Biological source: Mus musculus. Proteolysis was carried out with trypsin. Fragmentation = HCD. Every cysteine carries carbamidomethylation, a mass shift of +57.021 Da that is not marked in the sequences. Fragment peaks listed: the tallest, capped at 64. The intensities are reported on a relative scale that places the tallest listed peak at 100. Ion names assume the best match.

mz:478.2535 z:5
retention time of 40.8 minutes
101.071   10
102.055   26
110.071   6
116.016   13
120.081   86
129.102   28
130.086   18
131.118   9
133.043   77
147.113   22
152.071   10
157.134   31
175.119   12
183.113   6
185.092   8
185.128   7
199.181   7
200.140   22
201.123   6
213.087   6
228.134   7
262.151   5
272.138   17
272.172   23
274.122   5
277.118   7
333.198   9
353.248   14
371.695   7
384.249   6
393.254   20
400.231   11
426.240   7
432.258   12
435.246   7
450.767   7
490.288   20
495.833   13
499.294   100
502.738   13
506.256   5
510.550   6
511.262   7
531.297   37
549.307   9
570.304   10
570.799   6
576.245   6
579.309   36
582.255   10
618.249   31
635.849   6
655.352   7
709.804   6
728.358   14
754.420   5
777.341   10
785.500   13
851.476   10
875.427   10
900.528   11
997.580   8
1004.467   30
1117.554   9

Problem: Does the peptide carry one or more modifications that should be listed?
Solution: No, none.

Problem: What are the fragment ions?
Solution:
147.113 y(1)+ +K
785.500 y(7)+
393.254 y(7)++
900.528 y(8)+ +D
450.767 y(8)++
997.580 y(9)+ +P
499.294 y(9)++
333.198 y(9)+++
579.309 y(10)++ +C
635.849 y(11)++ +L
228.134 b(2)+ +NL
728.358 b(6)+
875.427 b(7)+ +F
1004.467 b(8)+ +E
502.738 b(8)++
1117.554 b(9)+ +L
129.102 y(1)-H2O+
130.086 y(1)-NH3+
384.249 y(7)-H2O++
490.288 y(9)-H2O++
570.304 y(10)-H2O++
570.799 y(10)-NH3++
200.140 a(2)+
185.092 PD-CO internal
213.087 PD internal
274.122 LC internal
277.118 FE internal
655.352 PDGTRK internal
101.071 Q immonium
102.055 E immonium
120.081 F immonium
133.043 C(cam) immonium

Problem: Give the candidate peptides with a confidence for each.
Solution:
1. NLKQEDFELLCPDGTRKPVK [secure, 99%]

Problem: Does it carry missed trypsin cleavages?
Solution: 2, C-terminal to K3 and R16.

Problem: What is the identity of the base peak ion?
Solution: m/z 499.294 is y(9)++: the last 9 residues (PDGTRKPVK), charge 2+.

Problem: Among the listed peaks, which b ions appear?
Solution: b2, b6, b7, b8 and b9.